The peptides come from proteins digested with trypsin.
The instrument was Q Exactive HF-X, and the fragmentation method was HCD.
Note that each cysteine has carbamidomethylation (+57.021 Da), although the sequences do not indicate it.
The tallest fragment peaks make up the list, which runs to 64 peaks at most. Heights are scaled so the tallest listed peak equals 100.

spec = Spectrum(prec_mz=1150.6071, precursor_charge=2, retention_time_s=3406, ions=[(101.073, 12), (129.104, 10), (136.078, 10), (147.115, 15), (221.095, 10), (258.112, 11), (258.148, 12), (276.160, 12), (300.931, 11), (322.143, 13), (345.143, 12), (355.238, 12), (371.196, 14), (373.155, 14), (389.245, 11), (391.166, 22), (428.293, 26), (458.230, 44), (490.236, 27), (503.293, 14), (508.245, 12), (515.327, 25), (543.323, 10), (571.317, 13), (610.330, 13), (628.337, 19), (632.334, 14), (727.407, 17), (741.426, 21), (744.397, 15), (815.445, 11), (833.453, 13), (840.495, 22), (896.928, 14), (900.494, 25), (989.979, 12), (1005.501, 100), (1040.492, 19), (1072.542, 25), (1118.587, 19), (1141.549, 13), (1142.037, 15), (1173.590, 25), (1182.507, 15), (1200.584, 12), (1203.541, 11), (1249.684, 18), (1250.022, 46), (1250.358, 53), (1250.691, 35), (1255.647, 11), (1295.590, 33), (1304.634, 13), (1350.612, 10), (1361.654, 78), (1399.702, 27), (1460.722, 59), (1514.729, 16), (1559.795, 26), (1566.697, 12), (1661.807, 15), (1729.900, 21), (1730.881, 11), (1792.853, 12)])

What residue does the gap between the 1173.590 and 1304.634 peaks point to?
The observed gap, 131.044, agrees with the residue mass of methionine (M), 131.040.

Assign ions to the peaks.
147.115,y1
428.293,y4
515.327,y5
744.397,y7
900.494,y9
1072.542,y11
1173.590,y12
1304.634,y13
1361.654,y14
1460.722,y15
1559.795,y16
1729.900,y18
458.230,b4
571.317,b5
628.337,b6
741.426,b7
840.495,b8
129.104,y1-H2O
610.330,b6-H2O
543.323,a5
345.143,int SQE
371.196,int QEI
101.073,imm(Q)

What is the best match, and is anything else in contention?
LSQEIGLVVGMTGDGVNDSPALK, very high, 99%

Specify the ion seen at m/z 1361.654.
The ion observed at m/z 1361.654 is y14. It represents the last 14 residues (GMTGDGVNDSPALK), charge 1+.

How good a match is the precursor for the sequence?
Using the theoretical m/z of 1150.5938, one obtains an error of +11.6 ppm.

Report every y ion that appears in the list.
y1, y4, y5, y7, y9, y11, y12, y13, y14, y15, y16 and y18.